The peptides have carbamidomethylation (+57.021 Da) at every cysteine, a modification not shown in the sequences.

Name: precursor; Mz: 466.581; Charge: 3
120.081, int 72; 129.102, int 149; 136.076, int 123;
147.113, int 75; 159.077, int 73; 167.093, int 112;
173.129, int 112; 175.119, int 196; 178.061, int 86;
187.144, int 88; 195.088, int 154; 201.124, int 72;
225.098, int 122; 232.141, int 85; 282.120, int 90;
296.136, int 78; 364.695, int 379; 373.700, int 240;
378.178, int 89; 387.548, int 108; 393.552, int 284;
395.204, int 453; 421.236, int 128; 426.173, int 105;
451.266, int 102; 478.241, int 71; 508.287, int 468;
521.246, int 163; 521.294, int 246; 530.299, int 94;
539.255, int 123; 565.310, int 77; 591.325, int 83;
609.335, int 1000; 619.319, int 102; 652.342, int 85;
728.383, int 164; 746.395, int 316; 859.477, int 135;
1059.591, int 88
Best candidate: (carb)-TGHSLLHTLYGR (99%)
Modified residues: carbamylation on the N-terminus; Explained intensity: 81%; Cleavages seen: 9 of 11; Protein: Succinate dehydrogenase [ubiquinone] flavoprotein subunit, mitochondrial (SDHA, P31040); Position in protein: 196-207; Protein's organism: Homo sapiens
Assignments: 136.076 = immonium Y, 167.093 = int(GH-28), 173.129 = int(SL-28), 175.119 = y1, 195.088 = int(GH), 201.124 = int(SL), 225.098 = int(HS), 232.141 = y2, 282.120 = int(GHS), 364.695 = y6-18^2, 373.700 = y6^2, 378.178 = y3-17, 395.204 = y3, 421.236 = y7-18^2, 426.173 = b4, 451.266 = int(HSLL), 508.287 = y4, 521.246 = b5-18, 521.294 = y9-18^2, 530.299 = y9^2, 539.255 = b5, 591.325 = y5-18, 609.335 = y5, 652.342 = b6, 728.383 = y6-18, 746.395 = y6, 859.477 = y7, 1059.591 = y9

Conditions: Material from Homo sapiens was analysed. Conditions of this sample: clinical group: histologically normal; time: adult; material: natural killer cells; extract: basic reversed-phase peptide fractionation; method: basic reversed-phase fractionation, LTQ Orbitrap Elite; fraction: 26. Digestion was done with trypsin. Fragmentation used: HCD.